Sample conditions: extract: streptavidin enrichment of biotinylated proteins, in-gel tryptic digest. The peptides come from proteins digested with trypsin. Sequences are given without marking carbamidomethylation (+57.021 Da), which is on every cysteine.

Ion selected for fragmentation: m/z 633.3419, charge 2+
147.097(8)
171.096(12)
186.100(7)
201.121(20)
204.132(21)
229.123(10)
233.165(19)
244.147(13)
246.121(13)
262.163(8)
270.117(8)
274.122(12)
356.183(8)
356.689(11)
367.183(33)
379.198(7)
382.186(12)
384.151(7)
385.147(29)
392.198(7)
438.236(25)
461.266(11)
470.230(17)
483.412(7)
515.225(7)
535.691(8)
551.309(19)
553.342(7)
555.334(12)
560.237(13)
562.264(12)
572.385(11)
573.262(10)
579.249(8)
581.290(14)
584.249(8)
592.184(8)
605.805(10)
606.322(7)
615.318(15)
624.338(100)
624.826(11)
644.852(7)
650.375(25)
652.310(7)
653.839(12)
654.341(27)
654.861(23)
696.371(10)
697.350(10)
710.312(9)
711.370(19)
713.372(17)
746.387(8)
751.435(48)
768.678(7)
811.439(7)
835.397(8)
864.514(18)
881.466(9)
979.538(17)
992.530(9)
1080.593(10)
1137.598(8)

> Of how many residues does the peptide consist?
12 residues.

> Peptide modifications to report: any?
No modifications to list.

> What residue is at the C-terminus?
K (lysine).

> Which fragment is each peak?
204.132 = y2 +GK | 438.236 = y4 +AY | 551.309 = y5 +L | 650.375 = y6 +V | 751.435 = y7 +T | 864.514 = y8 +I | 979.538 = y9 +D | 1080.593 = y10 +T | 1137.598 = y11 +G | 384.151 = b4-H2O | 697.350 = b7-H2O | 881.466 = b9-H2O | 624.338 = p-H2O++ | 624.826 = p-NH3++

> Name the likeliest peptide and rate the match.
1. QGTDITVLAYGK, 99%

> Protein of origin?
Pyruvate dehydrogenase complex subunit PD-HE1Beta (PDHE1B, S8EYR0), residues 337 to 348.

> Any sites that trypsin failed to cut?
It has none.